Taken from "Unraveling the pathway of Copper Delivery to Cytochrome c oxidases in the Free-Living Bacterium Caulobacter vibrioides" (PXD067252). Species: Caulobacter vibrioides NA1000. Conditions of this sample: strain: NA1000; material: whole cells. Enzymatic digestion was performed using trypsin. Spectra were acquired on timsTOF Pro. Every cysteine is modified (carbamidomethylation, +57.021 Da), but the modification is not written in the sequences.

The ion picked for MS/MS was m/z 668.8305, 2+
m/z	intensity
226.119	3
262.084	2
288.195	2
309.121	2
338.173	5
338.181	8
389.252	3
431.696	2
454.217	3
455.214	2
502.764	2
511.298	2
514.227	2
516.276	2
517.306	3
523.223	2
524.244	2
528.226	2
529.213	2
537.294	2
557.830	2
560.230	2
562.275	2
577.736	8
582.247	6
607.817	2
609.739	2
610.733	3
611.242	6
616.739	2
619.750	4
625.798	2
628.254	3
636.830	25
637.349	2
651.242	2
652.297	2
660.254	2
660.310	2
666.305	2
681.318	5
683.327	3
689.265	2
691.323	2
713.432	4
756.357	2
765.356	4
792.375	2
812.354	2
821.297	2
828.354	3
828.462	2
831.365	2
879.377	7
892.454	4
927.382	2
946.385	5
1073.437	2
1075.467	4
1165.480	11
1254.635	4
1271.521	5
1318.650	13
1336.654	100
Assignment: SGGDKDM[Oxidation]IQTLR
Match confidence: 90%
Modified residues: oxidation on M7; Formula: C53H93N17O21S; Error: +0.9 ppm; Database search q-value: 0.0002; Protein's organism: Caulobacter vibrioides; Observed mass: 1335.646 Da
Matched peaks:
| m/z | ion |
|---|---|
| 389.252 | y3 |
| 517.306 | y4 |
| 560.230 | b6 |
| 636.830 | p-CH4SO(2+) |
| 660.310 | p-NH3(2+) |
| 689.265 | b7-H2O |
| 713.432 | y6-CH4SO |
| 756.357 | b8-CH4SO |
| 828.462 | y7-CH4SO |
| 892.454 | y7 |
| 1336.654 | p |